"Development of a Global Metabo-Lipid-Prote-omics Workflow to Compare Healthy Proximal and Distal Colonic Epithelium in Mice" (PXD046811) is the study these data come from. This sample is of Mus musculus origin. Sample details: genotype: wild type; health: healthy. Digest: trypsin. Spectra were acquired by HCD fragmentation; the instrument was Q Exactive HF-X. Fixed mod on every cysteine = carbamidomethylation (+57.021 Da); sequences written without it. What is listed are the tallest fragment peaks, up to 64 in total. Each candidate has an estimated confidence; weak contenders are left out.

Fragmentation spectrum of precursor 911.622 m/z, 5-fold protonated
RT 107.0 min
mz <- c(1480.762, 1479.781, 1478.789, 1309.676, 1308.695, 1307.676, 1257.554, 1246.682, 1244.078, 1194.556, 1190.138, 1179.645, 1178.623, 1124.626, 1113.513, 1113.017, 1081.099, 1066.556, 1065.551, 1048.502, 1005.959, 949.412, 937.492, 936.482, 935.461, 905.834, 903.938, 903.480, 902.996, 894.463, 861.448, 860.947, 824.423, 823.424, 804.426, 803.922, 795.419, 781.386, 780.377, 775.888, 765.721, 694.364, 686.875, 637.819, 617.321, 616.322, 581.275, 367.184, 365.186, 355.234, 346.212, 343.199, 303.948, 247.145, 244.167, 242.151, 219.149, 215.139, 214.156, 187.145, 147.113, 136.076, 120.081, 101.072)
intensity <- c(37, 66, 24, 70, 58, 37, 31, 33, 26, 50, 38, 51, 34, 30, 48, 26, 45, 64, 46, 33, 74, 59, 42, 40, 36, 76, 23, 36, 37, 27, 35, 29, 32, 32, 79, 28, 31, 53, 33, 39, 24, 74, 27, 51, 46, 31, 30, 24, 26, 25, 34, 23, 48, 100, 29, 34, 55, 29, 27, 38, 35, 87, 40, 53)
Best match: RHPYFYAPELLYYAEQYN[Ammonia-loss]EILTQCCAEADKESCLTPK (20%); RHPYFYAPELLYYAEQ[Ammonia-loss]YNEILTQCCAEADKESCLTPK (15%)
Fragment matches for the first candidate: {"y1 +K": 147.113, "y2 +P": 244.167, "y16 2+": 949.412, "y17 2+ +L": 1005.959, "b7": 935.461, "b9 2+ +PE": 581.275, "b10 2+ +L": 637.819, "b11 2+ +L": 694.364, "b12 2+ +Y": 775.888, "internal LTQ": 343.199, "Imm-Q": 101.072, "Imm-F": 120.081, "Imm-Y": 136.076}